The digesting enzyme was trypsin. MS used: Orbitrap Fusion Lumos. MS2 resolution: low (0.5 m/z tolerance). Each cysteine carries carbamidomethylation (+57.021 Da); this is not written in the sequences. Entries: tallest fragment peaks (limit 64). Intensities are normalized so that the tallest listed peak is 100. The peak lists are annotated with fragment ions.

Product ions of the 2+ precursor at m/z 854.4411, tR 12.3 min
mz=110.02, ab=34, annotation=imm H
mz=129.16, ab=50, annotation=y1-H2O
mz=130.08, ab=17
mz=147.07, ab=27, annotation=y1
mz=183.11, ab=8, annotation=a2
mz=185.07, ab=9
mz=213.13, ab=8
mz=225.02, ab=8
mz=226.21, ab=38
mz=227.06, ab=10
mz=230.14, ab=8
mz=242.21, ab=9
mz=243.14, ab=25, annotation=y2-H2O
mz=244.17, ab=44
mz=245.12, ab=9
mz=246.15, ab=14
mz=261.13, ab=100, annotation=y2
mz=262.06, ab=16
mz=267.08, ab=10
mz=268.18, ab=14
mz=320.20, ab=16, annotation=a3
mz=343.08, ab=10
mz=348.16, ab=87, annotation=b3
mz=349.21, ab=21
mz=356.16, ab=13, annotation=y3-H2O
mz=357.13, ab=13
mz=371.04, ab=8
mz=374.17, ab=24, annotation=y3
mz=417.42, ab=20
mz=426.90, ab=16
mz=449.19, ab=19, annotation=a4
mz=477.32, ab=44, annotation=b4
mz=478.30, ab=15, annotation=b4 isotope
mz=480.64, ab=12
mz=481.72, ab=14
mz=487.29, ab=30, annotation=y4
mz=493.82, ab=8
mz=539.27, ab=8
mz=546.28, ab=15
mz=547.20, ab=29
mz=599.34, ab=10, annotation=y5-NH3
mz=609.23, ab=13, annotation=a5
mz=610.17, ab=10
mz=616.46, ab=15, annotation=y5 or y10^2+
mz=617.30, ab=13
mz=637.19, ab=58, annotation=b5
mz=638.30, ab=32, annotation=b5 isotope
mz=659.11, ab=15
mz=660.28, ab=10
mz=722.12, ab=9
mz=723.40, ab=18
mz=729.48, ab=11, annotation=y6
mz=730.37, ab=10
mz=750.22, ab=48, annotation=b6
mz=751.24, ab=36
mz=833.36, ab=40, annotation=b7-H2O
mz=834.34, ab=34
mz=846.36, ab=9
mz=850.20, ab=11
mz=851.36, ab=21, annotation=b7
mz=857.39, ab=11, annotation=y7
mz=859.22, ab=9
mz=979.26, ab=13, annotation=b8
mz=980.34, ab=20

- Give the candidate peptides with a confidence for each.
  (pyro)-QVHECLTQLELINK (near certain, 99%)

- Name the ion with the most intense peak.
  m/z 261.13 = y2; the last 2 residues (NK), charge 1+.

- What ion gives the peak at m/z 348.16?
  At m/z 348.16: b3, corresponding to the first 3 residues (QVH), charge 1+.

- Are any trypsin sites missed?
  Missed cleavages: none.

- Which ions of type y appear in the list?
  y1, y2, y3, y4, y6 and y7.